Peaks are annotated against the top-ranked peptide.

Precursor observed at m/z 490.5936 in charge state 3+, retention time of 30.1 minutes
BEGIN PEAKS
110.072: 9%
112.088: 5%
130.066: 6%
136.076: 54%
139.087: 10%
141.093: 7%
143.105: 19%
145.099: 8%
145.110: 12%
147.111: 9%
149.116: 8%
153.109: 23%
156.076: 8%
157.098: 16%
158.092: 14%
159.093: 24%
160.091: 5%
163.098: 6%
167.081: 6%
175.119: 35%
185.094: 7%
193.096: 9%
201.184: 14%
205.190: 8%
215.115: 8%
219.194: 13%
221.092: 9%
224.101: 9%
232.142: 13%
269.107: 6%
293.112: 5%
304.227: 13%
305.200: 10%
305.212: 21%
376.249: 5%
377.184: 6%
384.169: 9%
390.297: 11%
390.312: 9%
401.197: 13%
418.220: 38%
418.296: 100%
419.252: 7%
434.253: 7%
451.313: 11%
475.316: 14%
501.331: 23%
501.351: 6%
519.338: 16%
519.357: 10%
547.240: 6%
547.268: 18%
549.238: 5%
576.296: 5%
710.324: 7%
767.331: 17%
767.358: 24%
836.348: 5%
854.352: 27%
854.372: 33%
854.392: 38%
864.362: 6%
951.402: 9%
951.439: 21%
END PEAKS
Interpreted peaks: 175.119 is y_1, 232.142 is y_2, 418.220 is y_3, 547.268 is y_4, 710.324 is y_5, 767.358 is y_6, 854.372 is y_7, 951.439 is y_8, 418.296 is b_1, 519.338 is b_2, 158.092 is y_1-NH3, 215.115 is y_2-NH3, 401.197 is y_3-NH3, 501.331 is b_2-H2O, 390.297 is a_1, 193.096 is internal GY-CO, 221.092 is internal GY, 293.112 is internal YE, 112.088 is imm R-NH3, 136.076 is imm Y, 159.093 is imm W, 305.212 is intact tag
Ranked matches:
#1 (itraq8)-LTPSGYEWGR (prob. 99%)
Modified residues: an iTRAQ 8-plex tag on the N-terminus
Chemical formula: C60[13C]7H100N17[15N]O19
Share of listed intensity explained: 54%
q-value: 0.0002
Species: Felis catus
Precursor neutral mass: 1468.759 Da
Stretches of unproven order: none

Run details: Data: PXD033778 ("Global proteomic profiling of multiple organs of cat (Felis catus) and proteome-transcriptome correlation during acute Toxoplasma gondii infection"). Sample from Felis catus. Experimental condition: time: 7 days post-infection. Protease for the digest: trypsin. Instrument of acquisition: TripleTOF 5600.